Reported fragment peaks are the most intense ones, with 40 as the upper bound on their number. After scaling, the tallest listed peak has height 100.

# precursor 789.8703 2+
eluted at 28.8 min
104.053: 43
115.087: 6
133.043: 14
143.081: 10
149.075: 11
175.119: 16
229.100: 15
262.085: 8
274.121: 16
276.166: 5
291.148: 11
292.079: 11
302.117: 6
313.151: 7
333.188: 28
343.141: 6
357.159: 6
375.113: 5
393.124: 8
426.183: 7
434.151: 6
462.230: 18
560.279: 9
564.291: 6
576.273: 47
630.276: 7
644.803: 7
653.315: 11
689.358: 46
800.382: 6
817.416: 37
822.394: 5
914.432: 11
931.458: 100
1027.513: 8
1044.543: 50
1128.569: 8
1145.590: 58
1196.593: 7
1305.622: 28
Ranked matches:
1. AAMC(+57.02)TLNQLNEGTR | 0.99
Modifications: carbamidomethylation on C4
Chemical formula: C62H107N21O23S2
Calculated monoisotopic mass: 1577.7290 Da
Precursor mass error: -1.9 ppm
Matched intensity: 87%
Bond coverage: 12 of 13
Protein: 2-oxoglutarate dehydrogenase, mitochondrial (BN1205_103920, A0A125YTY5)
Species: Toxoplasma gondii
Peak identities: 175.119 (y1), 276.166 (y2), 333.188 (y3), 462.230 (y4), 576.273 (y5), 689.358 (y6), 817.416 (y7), 931.458 (y8), 1044.543 (y9), 1145.590 (y10), 1305.622 (y11), 653.315 (y11++), 143.081 (b2), 274.121 (b3), 434.151 (b4), 800.382 (y7-NH3), 914.432 (y8-NH3), 1027.513 (y9-NH3), 1128.569 (y10-NH3), 564.291 (y10-H2O++), 644.803 (y11-NH3++), 630.276 (b6-H2O), 115.087 (a2), 262.085 (internal C(+57.02)T), 292.079 (internal MC(+57.02)), 375.113 (internal MC(+57.02)T-H2O), 393.124 (internal MC(+57.02)T), 104.053 (immonium M), 133.043 (immonium C(cam))

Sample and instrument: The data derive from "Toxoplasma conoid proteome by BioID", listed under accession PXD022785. This one is from Toxoplasma gondii RH. Conditions of this sample: strain: RH Δku80 TATi; material: tachyzoites; treatment: biotin; dose: 150 µM; time: 24 h; medium: ED1 medium in human foreskin fibroblasts; extract: streptavidin pulldown. The digest was prepared with trypsin. The spectra were recorded on Q Exactive.